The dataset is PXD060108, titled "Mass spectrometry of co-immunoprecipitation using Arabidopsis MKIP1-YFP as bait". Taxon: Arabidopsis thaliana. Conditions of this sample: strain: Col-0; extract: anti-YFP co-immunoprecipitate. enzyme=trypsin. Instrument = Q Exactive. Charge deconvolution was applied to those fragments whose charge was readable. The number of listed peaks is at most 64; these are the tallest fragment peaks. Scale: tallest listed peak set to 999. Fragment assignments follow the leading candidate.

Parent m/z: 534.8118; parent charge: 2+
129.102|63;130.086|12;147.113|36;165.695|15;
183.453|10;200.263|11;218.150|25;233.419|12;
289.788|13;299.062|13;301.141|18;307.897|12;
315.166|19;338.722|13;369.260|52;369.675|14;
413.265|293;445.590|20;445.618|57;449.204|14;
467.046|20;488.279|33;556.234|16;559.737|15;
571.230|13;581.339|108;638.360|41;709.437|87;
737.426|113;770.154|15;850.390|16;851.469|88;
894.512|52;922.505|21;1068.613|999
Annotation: 147.11 (y1 +K) | 218.15 (y2 +A) | 488.28 (y5 +GVN) | 369.26 (b3 +RIV) | 581.34 (b5 +PD) | 638.36 (b6 +G) | 737.43 (b7 +V) | 851.47 (b8 +N) | 922.51 (b9 +A) | 129.10 (y1-H2O) | 130.09 (y1-NH3) | 315.17 (y3-NH3) | 894.51 (y9-H2O) | 709.44 (a7) | 1068.61 (p)
Potential peptides:
1. RIVPDGVNAK (0.99)
PTMs: none; Formula: C46H81N15O14; Theoretical neutral mass: 1067.6087 Da; Precursor mass error: +0.3 ppm; Intensity explained: 74%; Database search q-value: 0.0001; Measured neutral mass: 1067.609 Da; Stretches of unproven order: R1-V3, P4-D5